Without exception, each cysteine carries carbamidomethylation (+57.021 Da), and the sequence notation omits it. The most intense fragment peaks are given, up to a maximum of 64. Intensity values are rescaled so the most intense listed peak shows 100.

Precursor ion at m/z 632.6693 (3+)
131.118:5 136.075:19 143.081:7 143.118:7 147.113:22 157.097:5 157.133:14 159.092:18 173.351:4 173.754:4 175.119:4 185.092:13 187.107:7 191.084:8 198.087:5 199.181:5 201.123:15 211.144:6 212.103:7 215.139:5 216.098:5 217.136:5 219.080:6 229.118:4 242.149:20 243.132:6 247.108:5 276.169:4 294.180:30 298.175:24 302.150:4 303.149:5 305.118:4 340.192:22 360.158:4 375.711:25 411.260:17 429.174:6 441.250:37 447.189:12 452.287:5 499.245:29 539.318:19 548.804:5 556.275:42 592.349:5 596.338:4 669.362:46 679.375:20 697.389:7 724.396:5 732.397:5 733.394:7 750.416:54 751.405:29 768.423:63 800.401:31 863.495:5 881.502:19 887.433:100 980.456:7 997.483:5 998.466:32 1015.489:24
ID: SPLLQGTALQSMLDFFK
ID confidence: 99%
Error: -0.1 ppm
Cleavages seen: 15 of 16
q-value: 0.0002
Protein match: Uncharacterized protein (PSYICH_LOCUS4608, A0A9P0G9U7)
Residues: 2566-2582
Peak labels:
ion	m/z
y7	887.433
b8	768.423
b8-H2O	750.416
y5	669.362
y4	556.275
y3	441.250
y8-NH3	998.466
y6	800.401
y2	294.180
y8-H2O++	499.245
b8-NH3	751.405
b3	298.175
y8	1015.489
y1	147.113
b7-H2O	679.375
int(LQ)	242.149
b9	881.502
b5	539.318
b4	411.260
int(LD-CO)	201.123
b2	185.092
int(SMLD)	447.189
int(SM-CO)	191.084
b7	697.389
int(SM)	219.080
int(PL)	211.144
int(PLLQ)	452.287
int(QS)	216.098
a2	157.097
int(QS-H2O)	198.087
y8-H2O	997.483
b9-H2O	863.495
int(LD)	229.118
b6	596.338
int(MLD)	360.158
y2-H2O	276.169

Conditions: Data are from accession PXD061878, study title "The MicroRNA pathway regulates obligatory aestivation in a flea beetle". The sample under study is from Psylliodes chrysocephalus. Sample details: material: whole body, adult females (pool of 4). Protease: trypsin. Which instrument and fragmentation? Q Exactive and HCD.